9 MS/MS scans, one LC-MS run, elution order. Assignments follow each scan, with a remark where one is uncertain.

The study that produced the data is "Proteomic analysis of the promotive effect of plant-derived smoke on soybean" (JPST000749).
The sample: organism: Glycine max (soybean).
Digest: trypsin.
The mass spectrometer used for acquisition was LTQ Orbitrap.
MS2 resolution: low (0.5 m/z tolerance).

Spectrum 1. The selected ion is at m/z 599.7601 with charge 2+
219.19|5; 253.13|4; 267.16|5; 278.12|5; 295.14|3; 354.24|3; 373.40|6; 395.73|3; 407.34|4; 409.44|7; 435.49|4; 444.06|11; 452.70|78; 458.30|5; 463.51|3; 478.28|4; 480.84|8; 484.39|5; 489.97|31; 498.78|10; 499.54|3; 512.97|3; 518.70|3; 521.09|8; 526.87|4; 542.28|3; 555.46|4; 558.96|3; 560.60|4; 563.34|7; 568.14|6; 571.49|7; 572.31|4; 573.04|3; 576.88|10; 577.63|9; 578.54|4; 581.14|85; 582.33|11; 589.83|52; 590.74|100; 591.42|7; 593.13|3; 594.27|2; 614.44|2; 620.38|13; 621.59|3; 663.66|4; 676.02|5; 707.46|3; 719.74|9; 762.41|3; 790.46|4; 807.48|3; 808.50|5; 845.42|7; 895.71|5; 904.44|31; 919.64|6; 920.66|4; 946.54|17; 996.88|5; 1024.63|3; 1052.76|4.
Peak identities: {"253.13": "y2", "354.24": "y3", "807.48": "y7", "904.44": "y8", "452.70": "y8(2+)", "295.14": "b2", "845.42": "b7", "946.54": "b8", "790.46": "y7-NH3", "444.06": "y8-H2O(2+)", "267.16": "a2", "478.28": "a4", "590.74": "p-H2O(2+)"}
Rank 1: YMPNHAMTPH - fairly high

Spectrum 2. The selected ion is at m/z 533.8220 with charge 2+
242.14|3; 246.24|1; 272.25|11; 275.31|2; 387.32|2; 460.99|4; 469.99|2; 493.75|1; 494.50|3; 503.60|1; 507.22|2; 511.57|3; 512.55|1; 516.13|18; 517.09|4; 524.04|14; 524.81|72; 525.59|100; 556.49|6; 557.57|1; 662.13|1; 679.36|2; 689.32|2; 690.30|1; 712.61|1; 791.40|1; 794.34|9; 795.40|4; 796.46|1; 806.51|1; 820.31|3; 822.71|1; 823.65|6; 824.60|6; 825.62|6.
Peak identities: {"556.49": "y6", "511.57": "b4", "823.65": "b8", "494.50": "b4-NH3", "524.81": "p-H2O(2+)", "557.57": "y6 M+1"}
Rank 1: QLLRPGTGPK - fairly high

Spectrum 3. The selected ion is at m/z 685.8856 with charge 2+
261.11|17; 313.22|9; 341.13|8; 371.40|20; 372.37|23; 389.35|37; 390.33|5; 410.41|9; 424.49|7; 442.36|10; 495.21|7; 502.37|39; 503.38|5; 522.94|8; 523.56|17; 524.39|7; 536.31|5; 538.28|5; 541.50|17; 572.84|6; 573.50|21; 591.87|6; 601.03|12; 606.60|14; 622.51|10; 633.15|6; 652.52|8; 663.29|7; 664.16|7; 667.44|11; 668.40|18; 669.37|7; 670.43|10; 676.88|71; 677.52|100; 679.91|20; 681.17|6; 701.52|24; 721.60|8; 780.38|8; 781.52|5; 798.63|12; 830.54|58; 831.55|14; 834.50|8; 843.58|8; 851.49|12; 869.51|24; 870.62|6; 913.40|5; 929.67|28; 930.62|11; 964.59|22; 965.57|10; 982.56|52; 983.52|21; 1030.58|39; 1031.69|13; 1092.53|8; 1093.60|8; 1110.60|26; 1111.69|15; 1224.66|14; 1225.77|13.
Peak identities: {"261.11": "y2", "389.35": "y3", "502.37": "y4", "573.50": "y5", "701.52": "y6", "830.54": "y7", "929.67": "y8", "1030.58": "y9", "601.03": "y11(2+)", "341.13": "b4", "442.36": "b5", "541.50": "b6", "670.43": "b7", "798.63": "b8", "869.51": "b9", "982.56": "b10", "1110.60": "b11", "1224.66": "b12", "371.40": "y3-H2O", "591.87": "y11-H2O(2+)", "424.49": "b5-H2O", "652.52": "b7-H2O", "780.38": "b8-H2O", "851.49": "b9-H2O", "964.59": "b10-H2O", "1092.53": "b11-H2O", "1093.60": "b11-NH3", "313.22": "a4", "676.88": "p-H2O(2+)", "390.33": "y3 M+1", "503.38": "y4 M+1", "831.55": "y7 M+1", "870.62": "b9 M+1", "930.62": "y8 M+1", "983.52": "b10 M+1", "1031.69": "y9 M+1", "1111.69": "b11 M+1", "1225.77": "b12 M+1"}
Rank 1: LGGLTVEQAIQNK - high

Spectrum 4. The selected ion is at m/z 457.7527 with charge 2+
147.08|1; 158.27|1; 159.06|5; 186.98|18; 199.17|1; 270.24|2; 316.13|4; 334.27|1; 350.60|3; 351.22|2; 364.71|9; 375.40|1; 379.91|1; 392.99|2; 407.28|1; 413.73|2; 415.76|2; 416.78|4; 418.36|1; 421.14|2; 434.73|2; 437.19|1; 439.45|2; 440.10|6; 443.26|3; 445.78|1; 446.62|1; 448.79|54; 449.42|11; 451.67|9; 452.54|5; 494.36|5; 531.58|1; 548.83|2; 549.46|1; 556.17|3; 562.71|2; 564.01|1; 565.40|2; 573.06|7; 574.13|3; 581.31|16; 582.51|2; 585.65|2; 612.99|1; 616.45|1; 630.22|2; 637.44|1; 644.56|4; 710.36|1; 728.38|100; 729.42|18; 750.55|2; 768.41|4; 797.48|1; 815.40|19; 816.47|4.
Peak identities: {"494.36": "y4", "581.31": "y5", "728.38": "y6", "364.71": "y6(2+)", "815.40": "y7", "186.98": "b2", "421.14": "b4", "768.41": "b7", "316.13": "b3-H2O", "159.06": "a2", "448.79": "p-H2O(2+)", "729.42": "y6 M+1", "816.47": "y7 M+1"}
Rank 1: VSFSSFLK - high

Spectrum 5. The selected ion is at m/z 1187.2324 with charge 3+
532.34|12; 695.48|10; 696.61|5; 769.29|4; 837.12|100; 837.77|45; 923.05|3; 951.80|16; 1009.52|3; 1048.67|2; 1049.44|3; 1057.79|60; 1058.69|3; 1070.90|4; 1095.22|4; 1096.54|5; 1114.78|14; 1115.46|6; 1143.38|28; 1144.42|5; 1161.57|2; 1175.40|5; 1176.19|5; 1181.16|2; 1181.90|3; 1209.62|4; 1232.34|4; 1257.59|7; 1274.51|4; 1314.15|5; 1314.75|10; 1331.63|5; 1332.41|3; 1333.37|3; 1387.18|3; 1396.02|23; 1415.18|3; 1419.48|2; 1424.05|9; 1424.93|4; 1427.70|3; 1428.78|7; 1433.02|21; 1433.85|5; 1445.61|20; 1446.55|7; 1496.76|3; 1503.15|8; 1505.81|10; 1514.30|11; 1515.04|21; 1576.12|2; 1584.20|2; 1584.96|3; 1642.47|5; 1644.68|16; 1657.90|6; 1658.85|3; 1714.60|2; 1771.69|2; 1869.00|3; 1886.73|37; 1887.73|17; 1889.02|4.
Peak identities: {"532.34": "y4", "695.48": "y5", "1096.54": "y10", "1209.62": "y11", "837.12": "y15(2+)", "923.05": "y17(2+)", "951.80": "y18(2+)", "1057.79": "y20(2+)", "1114.78": "y21(2+)", "1314.75": "y25(2+)", "1396.02": "y26(2+)", "1445.61": "y27(2+)", "1503.15": "y28(2+)", "1584.96": "y29(2+)", "1642.47": "y30(2+)", "769.29": "b6", "1161.57": "b9", "1274.51": "b10", "1331.63": "b11", "1070.90": "b19(2+)", "1433.02": "b27(2+)", "1515.04": "b28(2+)", "1644.68": "b30(2+)", "1048.67": "y20-H2O(2+)", "1387.18": "y26-H2O(2+)", "1424.05": "b27-H2O(2+)", "1505.81": "b28-H2O(2+)", "1143.38": "b9-H2O or y22(2+)", "696.61": "y5 M+1"}
Rank 1: IYDYDVYNDLGN[Deamidated]PDGGDPRPILGGSSIYPYPR - medium; else IYDYDVYNDLGNPDGGDPRPILGGSSIYPYPR selected as M+1 - very low
Either deamidation, or the instrument picked a heavier isotope.

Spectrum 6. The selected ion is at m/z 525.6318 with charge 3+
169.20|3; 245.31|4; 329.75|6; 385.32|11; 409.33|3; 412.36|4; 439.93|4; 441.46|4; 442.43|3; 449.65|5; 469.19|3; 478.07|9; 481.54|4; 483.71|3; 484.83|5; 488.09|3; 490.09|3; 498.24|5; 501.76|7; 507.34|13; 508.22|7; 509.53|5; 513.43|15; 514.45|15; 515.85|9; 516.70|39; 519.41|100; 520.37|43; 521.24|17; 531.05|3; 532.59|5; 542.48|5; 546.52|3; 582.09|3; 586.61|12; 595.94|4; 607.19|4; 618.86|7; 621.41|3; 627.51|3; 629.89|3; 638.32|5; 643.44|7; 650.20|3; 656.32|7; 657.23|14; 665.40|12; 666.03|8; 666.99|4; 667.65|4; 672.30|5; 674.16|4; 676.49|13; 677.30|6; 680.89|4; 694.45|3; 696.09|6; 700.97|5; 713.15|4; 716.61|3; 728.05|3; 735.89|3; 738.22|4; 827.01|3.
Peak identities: {"385.32": "y3", "676.49": "y6", "516.70": "y10(2+)", "665.40": "y13(2+)", "245.31": "b2", "542.48": "b5", "478.07": "b10(2+)", "586.61": "b12-H2O(2+)", "519.41": "p-H2O(3+)", "677.30": "y6 M+1"}
Rank 1: IMLAIADGLGSFPIR selected as M+1 - high

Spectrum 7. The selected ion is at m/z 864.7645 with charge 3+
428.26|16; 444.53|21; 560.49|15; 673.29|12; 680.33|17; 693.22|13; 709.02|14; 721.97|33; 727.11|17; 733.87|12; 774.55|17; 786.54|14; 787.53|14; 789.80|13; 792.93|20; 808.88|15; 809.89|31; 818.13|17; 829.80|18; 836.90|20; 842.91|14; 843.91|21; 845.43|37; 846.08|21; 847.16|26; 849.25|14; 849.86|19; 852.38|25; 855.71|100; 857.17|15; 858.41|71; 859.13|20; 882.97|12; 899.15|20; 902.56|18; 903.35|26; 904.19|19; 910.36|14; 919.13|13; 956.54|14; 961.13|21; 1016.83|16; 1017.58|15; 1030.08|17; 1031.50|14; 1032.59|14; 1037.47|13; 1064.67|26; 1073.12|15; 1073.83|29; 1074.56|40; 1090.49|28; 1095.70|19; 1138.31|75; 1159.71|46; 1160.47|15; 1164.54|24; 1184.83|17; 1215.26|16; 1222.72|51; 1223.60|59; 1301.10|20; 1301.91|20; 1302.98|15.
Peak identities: {"902.56": "y7", "1090.49": "y20(2+)", "1031.50": "b10", "809.89": "b16(2+)", "845.43": "b17(2+)", "919.13": "b18(2+)", "1064.67": "b20(2+)", "1138.31": "b21(2+)", "858.41": "p-H2O(3+)"}
Rank 1: QQGVSFLVGDVESSQGAFQYFGLK selected as M+1 - low

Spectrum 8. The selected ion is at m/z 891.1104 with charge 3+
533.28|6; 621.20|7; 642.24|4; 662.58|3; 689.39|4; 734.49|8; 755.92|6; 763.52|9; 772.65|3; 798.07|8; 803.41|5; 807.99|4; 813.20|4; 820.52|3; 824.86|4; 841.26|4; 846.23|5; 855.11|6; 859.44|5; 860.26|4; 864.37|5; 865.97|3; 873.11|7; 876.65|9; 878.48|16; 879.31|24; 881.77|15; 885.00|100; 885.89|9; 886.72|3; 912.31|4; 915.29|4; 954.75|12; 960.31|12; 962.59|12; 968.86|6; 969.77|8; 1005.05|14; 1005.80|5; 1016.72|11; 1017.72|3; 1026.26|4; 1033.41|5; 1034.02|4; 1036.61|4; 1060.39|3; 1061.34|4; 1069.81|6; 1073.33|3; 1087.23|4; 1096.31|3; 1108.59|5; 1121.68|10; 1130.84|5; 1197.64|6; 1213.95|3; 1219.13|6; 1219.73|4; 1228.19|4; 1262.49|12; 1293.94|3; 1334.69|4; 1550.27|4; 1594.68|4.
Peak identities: {"533.28": "y5", "662.58": "y6", "763.52": "y7", "876.65": "y8", "855.11": "y16(2+)", "734.49": "b6", "962.59": "b8", "1334.69": "b12", "798.07": "b14(2+)", "954.75": "b17(2+)", "1005.05": "b18(2+)", "1069.81": "b19(2+)", "1262.49": "b23(2+)", "960.31": "y18-H2O(2+)", "1016.72": "y19-H2O(2+) or b9-NH3", "885.00": "p-H2O(3+)"}
Rank 1: TDYQLIDIAEDGFLSLLTENGNTK selected as M+1 - fairly high

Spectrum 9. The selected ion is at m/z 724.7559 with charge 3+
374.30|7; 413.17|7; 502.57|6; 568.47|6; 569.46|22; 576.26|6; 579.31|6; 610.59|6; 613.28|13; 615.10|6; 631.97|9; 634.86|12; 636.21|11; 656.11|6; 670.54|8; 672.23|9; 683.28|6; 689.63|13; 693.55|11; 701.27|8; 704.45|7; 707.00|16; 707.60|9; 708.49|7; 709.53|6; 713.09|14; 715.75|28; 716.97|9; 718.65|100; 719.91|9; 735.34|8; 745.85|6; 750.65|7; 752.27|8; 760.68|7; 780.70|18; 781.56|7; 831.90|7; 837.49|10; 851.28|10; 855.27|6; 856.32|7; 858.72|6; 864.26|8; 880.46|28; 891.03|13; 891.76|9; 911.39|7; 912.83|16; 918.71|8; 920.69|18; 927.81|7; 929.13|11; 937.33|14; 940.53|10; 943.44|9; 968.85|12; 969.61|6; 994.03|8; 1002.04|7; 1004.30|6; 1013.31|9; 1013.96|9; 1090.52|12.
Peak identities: {"752.27": "y14(2+)", "780.70": "y15(2+)", "837.49": "y16(2+)", "880.46": "y17(2+)", "937.33": "y18(2+)", "994.03": "y19(2+)", "413.17": "b4", "613.28": "b6", "1090.52": "b11", "693.55": "b14(2+)", "920.69": "b18(2+)", "1013.96": "b20(2+)", "634.86": "y12(2+) or b13-H2O(2+)", "670.54": "y13(2+) or b7", "718.65": "p-H2O(3+)"}
Rank 1: DALLSLGYAVSPVVLDLLVSK - medium